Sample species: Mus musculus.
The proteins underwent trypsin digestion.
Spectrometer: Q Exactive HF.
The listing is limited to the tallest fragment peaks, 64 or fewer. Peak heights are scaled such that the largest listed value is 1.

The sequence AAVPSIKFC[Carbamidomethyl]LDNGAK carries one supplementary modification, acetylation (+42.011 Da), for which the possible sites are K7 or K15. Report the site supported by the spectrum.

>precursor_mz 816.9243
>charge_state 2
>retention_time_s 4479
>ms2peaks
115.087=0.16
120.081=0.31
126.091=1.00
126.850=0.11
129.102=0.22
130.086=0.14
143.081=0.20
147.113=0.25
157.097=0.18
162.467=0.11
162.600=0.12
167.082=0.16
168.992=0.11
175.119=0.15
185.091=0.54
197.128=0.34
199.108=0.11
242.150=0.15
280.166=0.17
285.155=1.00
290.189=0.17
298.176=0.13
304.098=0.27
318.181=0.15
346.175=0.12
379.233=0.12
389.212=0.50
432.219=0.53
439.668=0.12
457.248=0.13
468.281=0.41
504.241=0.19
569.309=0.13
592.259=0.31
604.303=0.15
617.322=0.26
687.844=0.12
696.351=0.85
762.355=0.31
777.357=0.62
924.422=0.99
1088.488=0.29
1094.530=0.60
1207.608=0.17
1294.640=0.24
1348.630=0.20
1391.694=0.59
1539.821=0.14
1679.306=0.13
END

Evidence: y4+ at 389.212, y7+ at 777.357 and y8+ at 924.422. Fits K7. Does not fit K15. Site: K7. Peptide: AAVPSIK[Acetyl]FC[Carbamidomethyl]LDNGAK.

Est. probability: 99%
Peak annotations: a2+ at 115.087 | imm(F) at 120.081 | imm(K(ac)-NH3) at 126.091 | y1-H2O+ at 129.102 | y1-NH3+ at 130.086 | b2+ at 143.081 | y1+ at 147.113 | int. PS-CO at 157.097 | int. PS-H2O at 167.082 | int. PS at 185.091 | int. VP at 197.128 | b3+ at 242.150 | int. PSI-H2O at 280.166 | int. PSI at 298.176 | int. K[Acetyl]F at 318.181 | y4+ at 389.212 | int. PSIK[Acetyl] at 468.281 | y5+ at 504.241 | y10++ at 604.303 | y6+ at 617.322 | y12-NH3++ at 687.844 | y12++ at 696.351 | y7+ at 777.357 | y8+ at 924.422 | y9+ at 1094.530 | y10+ at 1207.608 | y11+ at 1294.640 | y12+ at 1391.694